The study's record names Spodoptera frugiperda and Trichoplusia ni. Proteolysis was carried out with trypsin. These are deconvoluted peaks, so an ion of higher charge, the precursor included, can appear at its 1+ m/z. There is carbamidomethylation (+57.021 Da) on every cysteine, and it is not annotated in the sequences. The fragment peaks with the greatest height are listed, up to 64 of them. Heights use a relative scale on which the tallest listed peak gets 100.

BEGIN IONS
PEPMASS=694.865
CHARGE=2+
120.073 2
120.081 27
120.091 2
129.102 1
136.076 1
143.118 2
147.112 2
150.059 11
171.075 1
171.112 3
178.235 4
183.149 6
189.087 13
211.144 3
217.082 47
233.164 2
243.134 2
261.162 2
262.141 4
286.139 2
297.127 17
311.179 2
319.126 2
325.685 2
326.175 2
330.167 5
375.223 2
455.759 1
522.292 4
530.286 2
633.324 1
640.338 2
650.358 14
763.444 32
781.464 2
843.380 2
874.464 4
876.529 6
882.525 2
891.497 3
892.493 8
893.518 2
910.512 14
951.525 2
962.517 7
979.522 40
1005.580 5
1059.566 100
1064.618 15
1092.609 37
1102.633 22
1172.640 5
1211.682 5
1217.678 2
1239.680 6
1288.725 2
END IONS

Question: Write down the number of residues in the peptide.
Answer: Residue count: 12.

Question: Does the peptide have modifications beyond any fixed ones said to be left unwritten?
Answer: No.

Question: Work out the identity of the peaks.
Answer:
150.06  y1
297.13  y2
962.52  y8
1059.57  y9
530.29  y9++
1172.64  y10
217.08  b2
330.17  b3
640.34  b6
979.52  b9
1092.61  b10
1239.68  b11
189.09  a2
951.53  a9
1064.62  a10
1211.68  a11
183.15  internal-LP-CO
211.14  internal-LP
233.16  internal-LF-CO
243.13  internal-EL
261.16  internal-LF
120.08  immonium F

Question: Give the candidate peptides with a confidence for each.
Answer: SELPGRPLELFM
Match probability: 99%

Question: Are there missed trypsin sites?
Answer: No missed cleavages.

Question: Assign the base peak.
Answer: At m/z 1059.566 the ion is y9, which denotes the last 9 residues (PGRPLELFM), charge 1+.

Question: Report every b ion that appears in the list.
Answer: b2, b3, b6, b9, b10 and b11.